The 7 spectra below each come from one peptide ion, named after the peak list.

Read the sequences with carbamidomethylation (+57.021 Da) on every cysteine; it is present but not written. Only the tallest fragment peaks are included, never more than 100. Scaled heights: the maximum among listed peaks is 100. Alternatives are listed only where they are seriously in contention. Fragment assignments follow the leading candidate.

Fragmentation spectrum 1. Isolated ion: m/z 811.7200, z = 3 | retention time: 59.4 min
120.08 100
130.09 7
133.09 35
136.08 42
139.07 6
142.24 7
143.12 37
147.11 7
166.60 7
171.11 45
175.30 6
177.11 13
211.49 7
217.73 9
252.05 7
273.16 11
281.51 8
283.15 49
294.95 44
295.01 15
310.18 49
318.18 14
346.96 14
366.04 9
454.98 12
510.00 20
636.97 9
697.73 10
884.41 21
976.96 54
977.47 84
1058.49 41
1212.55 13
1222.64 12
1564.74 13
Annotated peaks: 120.08 -> F immonium; 130.09 -> y1-NH3+; 136.08 -> Y immonium; 143.12 -> a2+; 147.11 -> y1+; 171.11 -> b2+; 310.18 -> y2+; 318.18 -> b3+; 884.41 -> y14++; 976.96 -> y16++; 977.47 -> y16++ 13C; 1058.49 -> y17++
Interpretation: VAFYGQGFFEEEEGKEYIYK
Conf.: highly likely

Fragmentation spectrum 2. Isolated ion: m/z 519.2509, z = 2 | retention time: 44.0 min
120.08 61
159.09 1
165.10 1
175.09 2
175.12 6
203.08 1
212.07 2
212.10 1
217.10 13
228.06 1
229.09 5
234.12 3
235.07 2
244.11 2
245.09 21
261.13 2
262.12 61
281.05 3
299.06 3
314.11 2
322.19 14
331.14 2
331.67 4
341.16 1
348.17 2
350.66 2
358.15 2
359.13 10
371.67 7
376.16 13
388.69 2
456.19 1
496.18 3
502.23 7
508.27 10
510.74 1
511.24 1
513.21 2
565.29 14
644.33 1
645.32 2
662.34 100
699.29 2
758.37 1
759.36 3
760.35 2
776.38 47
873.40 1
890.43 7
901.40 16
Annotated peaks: 120.08 -> F immonium; 159.09 -> W immonium; 175.12 -> y1+; 212.10 -> int. NP; 229.09 -> int. NN; 234.12 -> a2+; 244.11 -> b2-H2O+; 245.09 -> b2-NH3+; 262.12 -> b2+; 322.19 -> y2+; 331.67 -> y5++; 341.16 -> int. PGW; 348.17 -> a3+; 358.15 -> b3-H2O+; 359.13 -> b3-NH3+; 376.16 -> b3+; 388.69 -> y6++; 456.19 -> b4-NH3+; 508.27 -> y3+; 513.21 -> b5-NH3+; 565.29 -> y4+; 645.32 -> y5-NH3+; 662.34 -> y5+; 699.29 -> b6-NH3+; 759.36 -> y6-NH3+; 776.38 -> y6+; 873.40 -> y7-NH3+; 890.43 -> y7+
Interpretation: FNNPGWFR
Conf.: almost certain

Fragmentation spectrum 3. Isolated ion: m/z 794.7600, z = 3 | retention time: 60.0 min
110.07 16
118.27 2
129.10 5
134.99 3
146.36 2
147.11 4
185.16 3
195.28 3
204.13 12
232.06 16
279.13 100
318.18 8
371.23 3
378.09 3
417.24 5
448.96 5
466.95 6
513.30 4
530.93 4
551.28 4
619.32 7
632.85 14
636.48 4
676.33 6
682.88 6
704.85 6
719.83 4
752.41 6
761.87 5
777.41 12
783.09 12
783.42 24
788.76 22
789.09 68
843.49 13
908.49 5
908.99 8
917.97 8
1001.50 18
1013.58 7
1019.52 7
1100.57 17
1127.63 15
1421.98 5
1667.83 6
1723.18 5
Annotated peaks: 110.07 -> H immonium; 129.10 -> y1-H2O+; 147.11 -> y1+; 204.13 -> y2+; 318.18 -> y3+; 417.24 -> y4+; 513.30 -> y5-NH3+; 551.28 -> b10-NH3++; 619.32 -> b11-H2O++; 632.85 -> y12++; 676.33 -> b12-H2O++; 704.85 -> b13-H2O++; 761.87 -> b14-NH3++; 783.42 -> y15++; 788.76 -> prec-H2O+++; 789.09 -> prec-NH3+++; 843.49 -> y8+; 908.49 -> y17++; 908.99 -> y17++ 13C; 917.97 -> b17-H2O++; 1001.50 -> b9-H2O+; 1019.52 -> b9+; 1100.57 -> b10-H2O+; 1127.63 -> y11+
Interpretation: EPLLNHLSDVHNGIAELLVNGK
Conf.: highly likely

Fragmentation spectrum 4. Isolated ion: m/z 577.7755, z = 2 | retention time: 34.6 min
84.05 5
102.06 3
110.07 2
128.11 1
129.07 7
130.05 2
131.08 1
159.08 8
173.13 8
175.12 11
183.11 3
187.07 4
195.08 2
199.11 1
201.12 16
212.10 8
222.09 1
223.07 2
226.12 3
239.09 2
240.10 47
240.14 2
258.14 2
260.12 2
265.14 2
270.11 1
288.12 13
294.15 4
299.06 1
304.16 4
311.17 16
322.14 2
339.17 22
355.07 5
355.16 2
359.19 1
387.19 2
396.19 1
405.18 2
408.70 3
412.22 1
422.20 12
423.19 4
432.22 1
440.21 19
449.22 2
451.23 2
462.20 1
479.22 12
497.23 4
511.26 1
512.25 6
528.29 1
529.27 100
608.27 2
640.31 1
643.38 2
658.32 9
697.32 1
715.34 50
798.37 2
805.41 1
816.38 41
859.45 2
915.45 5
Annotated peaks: 84.05 -> a1+; 102.06 -> E immonium; 131.08 -> int. TG-CO; 159.08 -> int. TG; 173.13 -> int. VT-CO; 175.12 -> y1+; 183.11 -> int. VT-H2O; 187.07 -> int. GE; 201.12 -> int. VT; 212.10 -> a2+; 222.09 -> b2-H2O+; 223.07 -> b2-NH3+; 226.12 -> int. PQ; 240.10 -> b2+; 240.14 -> int. VTG-H2O; 258.14 -> int. VTG; 270.11 -> int. TGE-H2O; 288.12 -> int. TGE; 304.16 -> y2+; 311.17 -> a3+; 322.14 -> b3-NH3+; 339.17 -> b3+; 355.16 -> int. EPQ; 387.19 -> int. VTGE; 408.70 -> y7++; 412.22 -> a4+; 422.20 -> b4-H2O+; 432.22 -> y3+; 440.21 -> b4+; 449.22 -> y8-H2O++; 479.22 -> b5-H2O+; 497.23 -> b5+; 511.26 -> y4-H2O+; 512.25 -> y4-NH3+; 529.27 -> y4+; 608.27 -> b6-H2O+; 640.31 -> y5-H2O+; 658.32 -> y5+; 697.32 -> y6-H2O+; 715.34 -> y6+; 798.37 -> y7-H2O+; 816.38 -> y7+; 915.45 -> y8+
Interpretation: (-17.03)-QQVTGEPQER
Conf.: almost certain

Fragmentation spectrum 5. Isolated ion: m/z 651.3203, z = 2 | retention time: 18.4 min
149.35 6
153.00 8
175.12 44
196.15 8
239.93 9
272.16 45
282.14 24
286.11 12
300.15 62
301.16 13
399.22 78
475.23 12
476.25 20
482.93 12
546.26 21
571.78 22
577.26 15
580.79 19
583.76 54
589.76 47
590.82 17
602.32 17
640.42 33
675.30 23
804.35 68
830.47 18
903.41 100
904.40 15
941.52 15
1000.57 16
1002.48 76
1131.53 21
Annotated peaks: 175.12 -> y1+; 272.16 -> a2+; 282.14 -> b2-H2O+; 300.15 -> b2+; 399.22 -> b3+; 475.23 -> y4+; 546.26 -> y5+; 675.30 -> y6+; 804.35 -> y7+; 903.41 -> y8+; 1002.48 -> y9+; 1131.53 -> y10+
Interpretation: (+42.01)-KEVVEEAENGR
Conf.: almost certain

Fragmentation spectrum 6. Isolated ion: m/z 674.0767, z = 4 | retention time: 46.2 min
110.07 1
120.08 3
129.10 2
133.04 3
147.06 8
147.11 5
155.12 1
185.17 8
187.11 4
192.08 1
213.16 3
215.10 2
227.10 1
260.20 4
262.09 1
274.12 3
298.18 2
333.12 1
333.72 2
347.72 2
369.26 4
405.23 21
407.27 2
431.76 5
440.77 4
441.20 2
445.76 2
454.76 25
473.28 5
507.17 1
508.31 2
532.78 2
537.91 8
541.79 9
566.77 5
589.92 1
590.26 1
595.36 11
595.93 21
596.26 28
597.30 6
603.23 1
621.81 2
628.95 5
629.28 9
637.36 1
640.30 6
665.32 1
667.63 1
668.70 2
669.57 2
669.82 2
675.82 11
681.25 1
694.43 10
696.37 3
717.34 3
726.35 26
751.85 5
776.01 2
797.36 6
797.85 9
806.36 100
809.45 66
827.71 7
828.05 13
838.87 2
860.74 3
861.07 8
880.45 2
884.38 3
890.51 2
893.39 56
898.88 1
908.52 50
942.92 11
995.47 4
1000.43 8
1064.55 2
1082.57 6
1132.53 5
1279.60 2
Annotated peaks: 110.07 -> H immonium; 120.08 -> F immonium; 129.10 -> a1+; 133.04 -> C(cam) immonium; 147.11 -> y1+; 260.20 -> y2+; 333.12 -> int. CTA; 407.27 -> y3+; 441.20 -> int. PEVD; 508.31 -> y4+; 532.78 -> b9-H2O++; 537.91 -> y13+++; 541.79 -> b9++; 566.77 -> y9++; 621.81 -> b10++; 637.36 -> y5+; 640.30 -> y10++; 669.57 -> prec-H2O++++; 669.82 -> prec-NH3++++; 675.82 -> y11++; 717.34 -> y12-H2O++; 726.35 -> y12++; 797.36 -> y13-H2O++; 797.85 -> y13-NH3++; 806.36 -> y13++; 880.45 -> y7+; 995.47 -> y8+; 1064.55 -> b9-H2O+; 1082.57 -> b9+; 1132.53 -> y9+; 1279.60 -> y10+
Interpretation: (+43.01)-LVRPEVDVMCTAFHDNEETFLK
Conf.: almost certain

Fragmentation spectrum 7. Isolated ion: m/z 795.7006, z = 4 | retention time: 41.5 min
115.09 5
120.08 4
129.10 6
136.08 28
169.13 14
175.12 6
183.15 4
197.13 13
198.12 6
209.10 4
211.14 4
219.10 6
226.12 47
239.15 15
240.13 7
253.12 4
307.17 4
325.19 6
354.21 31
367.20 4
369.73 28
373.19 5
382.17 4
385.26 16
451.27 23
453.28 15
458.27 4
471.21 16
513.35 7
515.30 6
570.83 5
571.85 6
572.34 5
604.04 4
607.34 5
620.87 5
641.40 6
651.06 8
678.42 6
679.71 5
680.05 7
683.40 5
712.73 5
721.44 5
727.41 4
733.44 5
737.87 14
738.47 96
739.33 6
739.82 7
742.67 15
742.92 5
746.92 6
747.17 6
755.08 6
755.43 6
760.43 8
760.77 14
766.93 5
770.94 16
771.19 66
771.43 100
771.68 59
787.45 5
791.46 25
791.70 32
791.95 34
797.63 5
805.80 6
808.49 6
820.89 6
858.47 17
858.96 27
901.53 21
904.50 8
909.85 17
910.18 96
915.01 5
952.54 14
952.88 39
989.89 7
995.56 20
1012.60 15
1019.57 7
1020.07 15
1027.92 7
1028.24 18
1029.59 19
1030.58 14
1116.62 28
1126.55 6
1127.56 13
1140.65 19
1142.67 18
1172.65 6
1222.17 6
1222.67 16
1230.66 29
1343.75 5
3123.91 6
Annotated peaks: 120.08 -> F immonium; 136.08 -> Y immonium; 169.13 -> a2+; 175.12 -> y1+; 197.13 -> b2+; 307.17 -> b3-H2O+; 325.19 -> b3+; 354.21 -> int. PQK; 369.73 -> y6++; 373.19 -> int. PQF; 385.26 -> y3+; 451.27 -> y7++; 453.28 -> b4+; 513.35 -> y4+; 515.30 -> b9++; 571.85 -> b10++; 680.05 -> y18+++; 721.44 -> y6-NH3+; 738.47 -> y6+; 760.43 -> b21+++; 760.77 -> b21+++ 13C; 770.94 -> y27++++; 791.46 -> prec-NH3++++; 791.70 -> prec-NH3++++ 13C; 858.47 -> y15++; 858.96 -> y15++ 13C; 901.53 -> y7+; 909.85 -> y24+++; 952.54 -> y25+++; 952.88 -> y25+++ 13C; 1019.57 -> y18++; 1020.07 -> y18++ 13C; 1029.59 -> b9+; 1116.62 -> y10+; 1142.67 -> b10+; 1230.66 -> y11+; 1343.75 -> y12+
Interpretation: VPQKPERPPLPPKPQFLNSGAYPQKPLR
Conf.: almost certain

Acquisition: Source organism: Homo sapiens. The protein sample was treated with trypsin for digestion. Fragmentation mode: HCD.